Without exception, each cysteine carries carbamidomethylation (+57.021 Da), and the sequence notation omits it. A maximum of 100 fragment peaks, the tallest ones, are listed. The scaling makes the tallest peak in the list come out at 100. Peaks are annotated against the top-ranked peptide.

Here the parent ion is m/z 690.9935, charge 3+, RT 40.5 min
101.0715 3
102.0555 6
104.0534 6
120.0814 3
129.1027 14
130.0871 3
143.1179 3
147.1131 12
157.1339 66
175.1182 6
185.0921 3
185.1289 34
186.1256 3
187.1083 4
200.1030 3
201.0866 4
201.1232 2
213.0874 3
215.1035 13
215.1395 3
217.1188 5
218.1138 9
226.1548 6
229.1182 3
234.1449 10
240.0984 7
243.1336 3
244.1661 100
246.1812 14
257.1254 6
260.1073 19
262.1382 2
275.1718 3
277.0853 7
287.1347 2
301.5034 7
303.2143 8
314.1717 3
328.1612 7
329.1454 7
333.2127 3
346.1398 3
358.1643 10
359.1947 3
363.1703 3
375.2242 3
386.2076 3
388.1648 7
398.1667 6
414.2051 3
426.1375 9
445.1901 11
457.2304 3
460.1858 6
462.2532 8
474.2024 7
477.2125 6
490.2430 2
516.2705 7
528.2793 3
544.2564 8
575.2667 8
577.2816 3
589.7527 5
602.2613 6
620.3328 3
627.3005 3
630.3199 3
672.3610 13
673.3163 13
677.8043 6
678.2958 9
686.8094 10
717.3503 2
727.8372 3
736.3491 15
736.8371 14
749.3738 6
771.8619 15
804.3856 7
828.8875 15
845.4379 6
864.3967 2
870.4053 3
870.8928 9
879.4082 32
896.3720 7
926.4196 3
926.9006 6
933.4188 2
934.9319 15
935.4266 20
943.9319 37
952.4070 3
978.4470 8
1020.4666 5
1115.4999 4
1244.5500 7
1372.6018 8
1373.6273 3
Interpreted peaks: 147.1131 [y1 +K], 303.2143 [y2 +R], 620.3328 [y5 +TTD], 749.3738 [y6 +E], 864.3967 [y7 +D], 978.4470 [y8 +N], 1115.4999 [y9 +H], 1244.5500 [y10 +E], 1372.6018 [y11 +Q], 686.8094 [y11^2+], 736.3491 [y12^2+ +V], 771.8619 [y13^2+ +A], 828.8875 [y14^2+ +N], 879.4082 [y15^2+ +T], 943.9319 [y16^2+ +E], 185.1289 [b2 +AL], 314.1717 [b3 +E], 129.1027 [y1-H2O], 130.0871 [y1-NH3], 677.8043 [y11-H2O^2+], 678.2958 [y11-NH3^2+], 727.8372 [y12-NH3^2+], 870.4053 [y15-H2O^2+], 870.8928 [y15-NH3^2+], 934.9319 [y16-H2O^2+], 935.4266 [y16-NH3^2+], 157.1339 [a2], 215.1395 [int. LE-CO], 243.1336 [int. LE], 287.1347 [int. TNA], 101.0715 [immonium Q], 102.0555 [immonium E]
Leading candidate: ALETNAVQEHNDETTDRK
Estimated confidence: secure, 99%
Molecular formula: C83H135N27O35 | Calculated mass: 2069.9614 Da | Precursor mass error: -1.3 ppm | Source protein: Marker of proliferation Ki-67 (MKI67, A0A8V0XI12) | Residues: 548-565 | Observed mass: 2069.959 Da

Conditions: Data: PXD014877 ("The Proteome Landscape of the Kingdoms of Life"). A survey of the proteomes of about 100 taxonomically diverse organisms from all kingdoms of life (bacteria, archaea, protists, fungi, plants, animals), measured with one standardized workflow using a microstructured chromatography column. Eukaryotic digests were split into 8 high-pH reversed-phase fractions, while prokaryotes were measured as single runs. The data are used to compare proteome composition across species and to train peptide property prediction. Conditions of this sample: organism: Gallus gallus; fraction: high-pH fraction 7. Protein digestion was performed with trypsin. Which instrument and fragmentation? Q Exactive and HCD.